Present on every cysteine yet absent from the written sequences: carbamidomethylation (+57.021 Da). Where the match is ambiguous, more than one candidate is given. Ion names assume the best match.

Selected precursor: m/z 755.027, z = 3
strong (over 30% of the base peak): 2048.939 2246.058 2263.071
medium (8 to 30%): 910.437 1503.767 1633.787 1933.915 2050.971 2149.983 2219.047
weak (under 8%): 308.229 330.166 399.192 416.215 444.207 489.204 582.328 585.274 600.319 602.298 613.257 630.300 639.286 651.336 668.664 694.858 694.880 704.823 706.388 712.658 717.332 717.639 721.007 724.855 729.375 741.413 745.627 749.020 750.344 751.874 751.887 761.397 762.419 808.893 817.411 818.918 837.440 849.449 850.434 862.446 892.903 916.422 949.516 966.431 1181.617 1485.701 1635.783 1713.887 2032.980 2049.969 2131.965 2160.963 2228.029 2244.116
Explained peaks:
precursor 2263.071
y17 2048.939
y18 2149.983
y14 1633.787
y16 1933.915
y15 2+ 910.437
y13 2+ 751.874
y18-H2O 2131.965
y18 3+ 717.332
y7 837.440
y13-NH3 1485.701
y12 2+ 694.858
b4 444.207
y14 2+ 817.411
b12-H2O 2+ 704.823
y14-NH3 2+ 808.893
b5-NH3 613.257
y11 2+ 651.336
precursor-H2O 3+ 749.020
a4 416.215
b3 330.166
ID: LTDNWMNSVDHILDEYLGK - 0.99
Mods: none; Elemental formula: C100H151N25O33S; Matched intensity: 60%; Bond coverage: 9 of 18; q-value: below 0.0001; Taxon: Chryseobacterium nematophagum; Precursor neutral mass: 2262.059 Da

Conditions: The sample is from Chryseobacterium nematophagum. Sample conditions: material: culture supernatant (secreted proteins); genotype: wild type; time: overnight culture; extract: TCA precipitation. Proteins were digested with trypsin. Analysis was carried out on timsTOF HT.